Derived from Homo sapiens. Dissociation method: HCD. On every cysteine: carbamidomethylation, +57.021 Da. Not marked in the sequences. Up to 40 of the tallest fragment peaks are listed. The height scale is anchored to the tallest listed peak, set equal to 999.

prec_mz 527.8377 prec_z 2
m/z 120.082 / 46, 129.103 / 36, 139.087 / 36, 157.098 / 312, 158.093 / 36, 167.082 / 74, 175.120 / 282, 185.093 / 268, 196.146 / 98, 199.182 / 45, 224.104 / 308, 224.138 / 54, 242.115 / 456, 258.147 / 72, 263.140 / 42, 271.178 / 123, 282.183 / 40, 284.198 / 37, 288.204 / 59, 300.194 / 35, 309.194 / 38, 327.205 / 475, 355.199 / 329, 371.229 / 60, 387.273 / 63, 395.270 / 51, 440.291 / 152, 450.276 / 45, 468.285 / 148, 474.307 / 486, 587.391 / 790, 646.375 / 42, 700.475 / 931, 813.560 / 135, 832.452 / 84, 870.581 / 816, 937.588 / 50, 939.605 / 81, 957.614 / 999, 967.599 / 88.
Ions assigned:
| m/z | ion |
|---|---|
| 157.098 | a2 |
| 158.093 | y1-NH3 |
| 167.082 | b2-H2O |
| 175.120 | y1 |
| 185.093 | b2 |
| 224.104 | b3-H2O |
| 242.115 | b3 |
| 258.147 | internal-SGL |
| 271.178 | y2-NH3 |
| 282.183 | internal-ISV-H2O |
| 284.198 | internal-GLL |
| 288.204 | y2 |
| 300.194 | internal-ISV |
| 327.205 | a4 |
| 355.199 | b4 |
| 371.229 | internal-SGLL |
| 387.273 | y3 |
| 440.291 | a5 |
| 450.276 | b5-H2O |
| 468.285 | b5 |
| 474.307 | y4 |
| 587.391 | y5 |
| 700.475 | y6 |
| 813.560 | y7 |
| 870.581 | y8 |
| 939.605 | y9-H2O |
| 957.614 | y9 |
Peptide: PSGLLISVIR
How sure: almost certain, 99%
PTMs: none | Precursor mass error: +5.9 ppm | Bonds covered: 9 of 9